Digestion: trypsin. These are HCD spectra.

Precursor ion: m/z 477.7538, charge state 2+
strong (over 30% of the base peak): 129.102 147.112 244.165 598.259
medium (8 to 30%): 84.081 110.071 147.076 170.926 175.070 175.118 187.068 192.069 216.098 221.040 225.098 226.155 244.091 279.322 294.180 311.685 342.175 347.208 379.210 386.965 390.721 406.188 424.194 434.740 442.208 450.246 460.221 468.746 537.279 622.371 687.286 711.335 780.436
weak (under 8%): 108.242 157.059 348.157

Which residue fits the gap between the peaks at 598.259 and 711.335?
The peaks are 113.076 apart, matching leucine or isoleucine (L/I) with residue mass 113.084.

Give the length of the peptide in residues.
9 residues.

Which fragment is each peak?
y1 (147.112); y2 (244.165); y5 (622.371); y5^2+ (311.685); y6^2+ (347.208); y7 (780.436); y7^2+ (390.721); b2 (175.070); b6 (598.259); b7 (711.335); y1-H2O (129.102); y2-H2O (226.155); b2-H2O (157.059); b3-H2O (244.091); a2 (147.076); p-H2O^2+ (468.746); int HQI (379.210); int SAHQ (424.194); int AHQI (450.246); immonium K-NH3 (84.081); immonium H (110.071)

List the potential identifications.
SSSAHQIPK
Match probability: 0.99

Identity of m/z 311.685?
m/z: 311.685 | Ion: y5^2+ | Description: the last 5 residues (HQIPK), charge 2+

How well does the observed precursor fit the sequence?
The error is 0.0 ppm, given a calculated m/z of 477.7538.

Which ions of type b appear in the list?
b2, b6 and b7.